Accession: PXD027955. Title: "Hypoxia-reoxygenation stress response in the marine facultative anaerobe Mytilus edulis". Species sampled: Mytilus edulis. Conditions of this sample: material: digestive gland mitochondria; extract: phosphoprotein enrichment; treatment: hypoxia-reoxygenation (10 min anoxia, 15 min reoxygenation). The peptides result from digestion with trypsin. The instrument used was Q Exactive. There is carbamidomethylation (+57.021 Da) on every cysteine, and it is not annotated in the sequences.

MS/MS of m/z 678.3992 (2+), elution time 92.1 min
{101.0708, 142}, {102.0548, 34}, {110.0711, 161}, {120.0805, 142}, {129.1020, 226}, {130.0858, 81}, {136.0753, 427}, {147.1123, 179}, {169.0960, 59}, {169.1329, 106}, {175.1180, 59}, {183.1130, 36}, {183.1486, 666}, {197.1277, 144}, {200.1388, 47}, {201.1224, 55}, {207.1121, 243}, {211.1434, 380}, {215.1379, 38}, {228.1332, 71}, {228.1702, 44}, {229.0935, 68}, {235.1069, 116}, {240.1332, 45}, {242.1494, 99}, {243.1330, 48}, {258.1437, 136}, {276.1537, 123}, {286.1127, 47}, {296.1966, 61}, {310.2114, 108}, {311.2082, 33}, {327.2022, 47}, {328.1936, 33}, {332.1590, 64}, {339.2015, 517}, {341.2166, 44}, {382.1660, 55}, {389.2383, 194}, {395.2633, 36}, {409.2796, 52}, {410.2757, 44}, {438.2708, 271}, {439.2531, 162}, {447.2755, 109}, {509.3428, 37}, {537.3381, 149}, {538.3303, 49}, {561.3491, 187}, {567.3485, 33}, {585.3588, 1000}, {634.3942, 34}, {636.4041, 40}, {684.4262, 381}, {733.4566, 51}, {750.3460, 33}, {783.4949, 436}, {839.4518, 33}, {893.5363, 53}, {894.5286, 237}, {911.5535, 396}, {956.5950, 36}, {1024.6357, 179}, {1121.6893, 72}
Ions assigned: 147.1123 y1; 276.1537 y2; 389.2383 y3; 585.3588 y5; 684.4262 y6; 783.4949 y7; 911.5535 y8; 1024.6357 y9; 1121.6893 y10; 561.3491 y10^2+; 235.1069 b2; 332.1590 b3; 129.1020 y1-18; 130.0858 y1-17; 258.1437 y2-18; 567.3485 y5-18; 893.5363 y8-18; 894.5286 y8-17; 447.2755 y8-18^2+; 207.1121 a2; 169.0960 int(AP); 169.1329 int(VP-28); 183.1486 int(PL-28); 197.1277 int(VP); 200.1388 int(QV-28); 211.1434 int(PL); 215.1379 int(IE-28); 228.1332 int(QV); 242.1494 int(LQ); 243.1330 int(IE); 296.1966 int(VVP); 310.2114 int(PVI); 327.2022 int(QVV); 339.2015 int(PLQ); 341.2166 int(LQV); 395.2633 int(VVPV); 409.2796 int(VPVI); 438.2708 int(PLQV); 439.2531 int(PVIE); 537.3381 int(PLQVV); 634.3942 int(PLQVVP); 101.0708 imm Q; 102.0548 imm E; 136.0753 imm Y
Proposed sequence: YAPLQVVPVIEK [firm]
Mods: none
Precursor mass error: -1.6 ppm
Matched intensity: 88%
Protein: CYFIP (MEDL_13095, A0A8S3QUP6)
Taxon: Mytilus edulis
Observed mass: 1354.784 Da
Order taken from the database: Y1-A2, P8-V9